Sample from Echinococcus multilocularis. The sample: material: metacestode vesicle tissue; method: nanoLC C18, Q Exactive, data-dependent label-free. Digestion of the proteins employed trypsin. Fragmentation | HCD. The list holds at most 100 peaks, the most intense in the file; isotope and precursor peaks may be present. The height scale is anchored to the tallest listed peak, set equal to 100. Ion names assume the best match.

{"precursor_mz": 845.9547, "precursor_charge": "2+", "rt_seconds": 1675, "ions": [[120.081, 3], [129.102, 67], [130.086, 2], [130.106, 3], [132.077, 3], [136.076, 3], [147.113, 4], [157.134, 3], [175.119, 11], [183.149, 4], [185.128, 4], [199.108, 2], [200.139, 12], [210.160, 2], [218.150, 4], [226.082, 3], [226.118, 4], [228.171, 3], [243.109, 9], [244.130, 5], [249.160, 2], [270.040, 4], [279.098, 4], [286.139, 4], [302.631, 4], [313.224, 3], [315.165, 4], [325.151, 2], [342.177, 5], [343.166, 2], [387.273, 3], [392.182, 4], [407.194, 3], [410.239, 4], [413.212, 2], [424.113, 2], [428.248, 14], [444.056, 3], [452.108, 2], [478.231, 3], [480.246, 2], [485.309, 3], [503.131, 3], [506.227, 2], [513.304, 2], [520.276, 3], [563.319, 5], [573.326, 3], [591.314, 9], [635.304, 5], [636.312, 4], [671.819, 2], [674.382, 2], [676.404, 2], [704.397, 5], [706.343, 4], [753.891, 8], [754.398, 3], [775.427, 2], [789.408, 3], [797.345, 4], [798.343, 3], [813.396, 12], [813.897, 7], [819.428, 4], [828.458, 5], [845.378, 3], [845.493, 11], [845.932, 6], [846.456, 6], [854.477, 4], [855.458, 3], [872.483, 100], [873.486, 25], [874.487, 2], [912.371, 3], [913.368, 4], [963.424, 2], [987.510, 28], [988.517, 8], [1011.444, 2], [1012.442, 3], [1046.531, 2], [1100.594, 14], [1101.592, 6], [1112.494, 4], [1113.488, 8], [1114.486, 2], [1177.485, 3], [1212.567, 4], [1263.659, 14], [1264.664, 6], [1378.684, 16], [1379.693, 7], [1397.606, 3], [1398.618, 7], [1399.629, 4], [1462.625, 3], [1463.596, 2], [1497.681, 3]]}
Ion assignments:
175.119 → y1
387.273 → y3
674.382 → y6
775.427 → y7
872.483 → y8
987.510 → y9
1100.594 → y10
1263.659 → y11
1378.684 → y12
753.891 → y13 2+
789.408 → y14 2+
185.128 → b2
313.224 → b3
428.248 → b4
591.314 → b5
704.397 → b6
819.428 → b7
854.477 → y8-H2O
855.458 → y8-NH3
410.239 → b4-H2O
157.134 → a2
563.319 → a5
676.404 → a6
199.108 → internal PT
200.139 → internal AK
244.130 → internal KD
279.098 → internal DY
286.139 → internal GEV
315.165 → internal AKD
392.182 → internal DYI
407.194 → internal KDY
478.231 → internal AKDY
520.276 → internal KDYI
136.076 → imm(Y)
754.398 → y13 2+ M+1
873.486 → y8 M+1
874.487 → y8 M+2
988.517 → y9 M+1
1101.592 → y10 M+1
1264.664 → y11 M+1
1379.693 → y12 M+1
Assignment: IAKDYIDPTTGEVLR, probability 99%
Modifications: none | Elemental formula: C75H123N19O25 | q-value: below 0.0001 | Source protein: Adenylosuccinate synthetase (EmuJ_001056900, A0A068YL28) | Organism: Echinococcus multilocularis | Precursor neutral mass: 1689.895 Da | Stretches of unproven order: T10-E12, V13-L14